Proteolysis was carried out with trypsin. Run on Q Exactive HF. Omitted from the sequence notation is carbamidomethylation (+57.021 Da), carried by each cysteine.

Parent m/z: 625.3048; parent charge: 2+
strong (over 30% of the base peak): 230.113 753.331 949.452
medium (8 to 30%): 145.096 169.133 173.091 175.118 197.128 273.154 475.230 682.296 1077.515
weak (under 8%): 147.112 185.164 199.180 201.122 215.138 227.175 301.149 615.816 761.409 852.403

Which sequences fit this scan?
1. TAGAPVAAFECR	near certain

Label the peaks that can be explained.
145.096: a2, 169.133: int PV-CO, 173.091: b2, 175.118: y1, 197.128: int PV, 230.113: b3, 273.154: a4, 301.149: b4, 475.230: y8^2+, 682.296: y5, 753.331: y6, 852.403: y7, 949.452: y8, 1077.515: y10

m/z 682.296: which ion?
m/z 682.296 is identified as y5, representing the last 5 residues (AFECR), charge 1+.

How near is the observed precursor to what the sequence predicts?
m/z (calc) = 625.3033; error = +2.4 ppm.

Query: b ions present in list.
b2, b3 and b4.